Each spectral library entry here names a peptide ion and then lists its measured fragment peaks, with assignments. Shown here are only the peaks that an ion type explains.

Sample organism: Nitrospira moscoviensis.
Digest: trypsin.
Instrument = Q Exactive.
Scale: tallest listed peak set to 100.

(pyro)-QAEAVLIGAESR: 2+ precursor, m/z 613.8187
86.097 70 imm(L/I)
102.055 20 imm(E)
175.118 36 y1
201.087 35 AE internal
262.149 28 y2
284.124 21 a3
312.118 58 b3
383.153 100 b4
482.221 41 b5
519.250 75 y5
632.332 51 y6
745.417 72 y7
ID confidence: 99%

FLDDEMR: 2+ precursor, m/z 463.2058
86.097 45 imm(L/I)
102.055 3 imm(E)
104.053 3 imm(M)
112.087 3 imm(R-17)
120.080 100 imm(F)
158.092 4 y1-17
175.118 15 y1
233.163 30 a2
261.158 3 b2
289.131 4 y2-17
306.158 14 y2
360.101 4 DDE internal
435.199 10 y3
550.229 8 y4
665.252 24 y5
778.331 7 y6
ID confidence: 99%